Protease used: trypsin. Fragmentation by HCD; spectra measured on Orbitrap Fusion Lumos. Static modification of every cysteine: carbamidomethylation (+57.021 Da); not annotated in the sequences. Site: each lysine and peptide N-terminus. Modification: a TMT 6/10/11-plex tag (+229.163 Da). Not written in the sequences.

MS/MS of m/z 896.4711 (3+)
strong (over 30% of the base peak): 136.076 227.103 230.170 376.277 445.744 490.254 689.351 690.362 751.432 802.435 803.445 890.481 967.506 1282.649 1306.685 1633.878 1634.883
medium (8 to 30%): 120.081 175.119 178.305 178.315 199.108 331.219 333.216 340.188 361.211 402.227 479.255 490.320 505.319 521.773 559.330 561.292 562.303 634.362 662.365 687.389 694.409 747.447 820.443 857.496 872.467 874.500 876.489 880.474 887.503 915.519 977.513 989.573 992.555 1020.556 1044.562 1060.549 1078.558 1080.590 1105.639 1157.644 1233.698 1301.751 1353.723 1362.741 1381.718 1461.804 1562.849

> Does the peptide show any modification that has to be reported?
No, there is none to report.

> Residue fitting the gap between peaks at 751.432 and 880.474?
With a residue mass of 129.043, glutamate (E) matches the gap of 129.042.

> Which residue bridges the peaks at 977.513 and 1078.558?
That is a gap of 101.045, so it matches threonine (T) (residue mass 101.048).

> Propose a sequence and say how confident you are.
{"TSGSQLSSTFGVPEISEGGFNK": "99%"}

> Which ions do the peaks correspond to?
Imm-F 120.081
internal PE-CO 199.108
internal PE 227.103
tag ion 230.170
b(1) 331.219
internal PEI 340.188
y(1) 376.277
y(2) 490.320
b(4) 562.303
a(5) 662.365
b(5) 690.362
y(4) 694.409
y(5) 751.432
b(6) 803.445
b(7)-H2O 872.467
y(6) 880.474
b(7) 890.481
y(7) 967.506
b(8) 977.513
b(9)-H2O 1060.549
b(9) 1078.558
y(8) 1080.590
b(11) 1282.649
y(10) 1306.685
a(12) 1353.723
b(12) 1381.718
Probable second peptide in the scan: MEAQILELEEK (2+, m/z 896.00): b(2) 490.254, y(2) 505.319, b(3) 561.292, y(3) 634.362, b(4) 689.351, y(4) 747.447, b(5) 802.435, y(5) 876.489, b(6) 915.519, y(6) 989.573, b(7) 1044.562, b(8) 1157.644, y(9) 1301.751